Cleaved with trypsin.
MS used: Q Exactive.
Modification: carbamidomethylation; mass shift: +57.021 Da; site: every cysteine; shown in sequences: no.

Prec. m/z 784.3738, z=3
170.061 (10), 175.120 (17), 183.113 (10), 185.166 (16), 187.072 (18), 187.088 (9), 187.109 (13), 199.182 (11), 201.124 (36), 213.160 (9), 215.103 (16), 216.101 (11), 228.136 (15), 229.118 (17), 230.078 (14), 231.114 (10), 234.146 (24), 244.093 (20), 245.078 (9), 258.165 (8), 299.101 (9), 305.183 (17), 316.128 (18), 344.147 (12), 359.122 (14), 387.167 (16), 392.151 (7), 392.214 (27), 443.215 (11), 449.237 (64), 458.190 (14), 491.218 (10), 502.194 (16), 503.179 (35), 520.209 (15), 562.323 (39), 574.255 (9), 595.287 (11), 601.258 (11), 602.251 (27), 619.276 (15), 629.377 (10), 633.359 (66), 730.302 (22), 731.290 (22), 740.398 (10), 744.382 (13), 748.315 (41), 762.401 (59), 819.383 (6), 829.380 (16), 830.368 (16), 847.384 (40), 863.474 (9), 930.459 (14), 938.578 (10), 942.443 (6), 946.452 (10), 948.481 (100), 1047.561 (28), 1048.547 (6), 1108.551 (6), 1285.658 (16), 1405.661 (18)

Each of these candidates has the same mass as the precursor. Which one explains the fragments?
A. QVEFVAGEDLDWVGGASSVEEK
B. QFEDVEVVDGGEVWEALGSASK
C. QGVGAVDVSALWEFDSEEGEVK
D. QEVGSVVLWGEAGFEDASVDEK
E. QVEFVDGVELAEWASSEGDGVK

(B)
The counts of b and y ions that match are 1 for A, 15 for B, 0 for C, 0 for D and 1 for E.

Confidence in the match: 99%
Annotation:
ion	m/z
internal-GE	187.072
internal-DV-CO	187.109
internal-VE-CO	201.124
internal-DV	215.103
internal-GSA	216.101
internal-VE	229.118
internal-DGG	230.078
y2	234.146
internal-GGE	244.093
internal-ED	245.078
y3	305.183
internal-WE	316.128
internal-EDV	344.147
internal-DGGE	359.122
b3-H2O	387.167
y4	392.214
internal-DVEV	443.215
y5	449.237
internal-FEDV	491.218
b4-H2O	502.194
b4-NH3	503.179
b4	520.209
y6	562.323
b5-H2O	601.258
b5-NH3	602.251
b5	619.276
y7	633.359
b6-H2O	730.302
b6-NH3	731.290
y8-H2O	744.382
b6	748.315
y8	762.401
b7-H2O	829.380
b7-NH3	830.368
b7	847.384
b8	946.452
y9	948.481
y10	1047.561
y14	1405.661